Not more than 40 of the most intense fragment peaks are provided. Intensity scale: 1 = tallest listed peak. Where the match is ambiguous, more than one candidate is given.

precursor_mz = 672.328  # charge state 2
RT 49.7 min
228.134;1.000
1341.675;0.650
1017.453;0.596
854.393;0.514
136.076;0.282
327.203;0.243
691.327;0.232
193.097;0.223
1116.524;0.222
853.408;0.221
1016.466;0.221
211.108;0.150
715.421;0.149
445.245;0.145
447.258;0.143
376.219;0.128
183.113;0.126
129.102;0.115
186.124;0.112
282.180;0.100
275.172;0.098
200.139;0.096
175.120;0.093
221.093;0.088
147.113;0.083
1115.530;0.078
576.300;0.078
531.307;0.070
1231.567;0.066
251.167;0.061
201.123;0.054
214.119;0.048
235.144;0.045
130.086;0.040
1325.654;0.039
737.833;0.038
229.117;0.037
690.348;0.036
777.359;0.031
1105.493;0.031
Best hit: INVYYN(deam)EATGAK
Chance of being right: 99%
Modified residues: deamidation on N6 | Formula: C60H90N14O21 | Intensity explained: 62% | Cleavages seen: 9 of 11 | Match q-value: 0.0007
Fragment annotation:
  228.13 b2
  1017.45 y9
  854.39 y8
  136.08 Y immonium
  327.20 b3
  691.33 y7
  1116.52 y10
  211.11 b2-NH3
  447.26 y5
  376.22 y4
  129.10 y1-H2O
  186.12 int(NV-CO)
  275.17 y3
  200.14 a2
  147.11 y1
  576.30 y6
  201.12 y2-NH3
  214.12 int(NV)
  130.09 y1-NH3

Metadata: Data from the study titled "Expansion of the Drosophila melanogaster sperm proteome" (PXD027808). The sample originates from Drosophila melanogaster. Sample details: strain: w1118; material: sperm from seminal vesicles; time: 7 days old; medium: cornmeal medium. Digest: trypsin. Instrument = Q Exactive.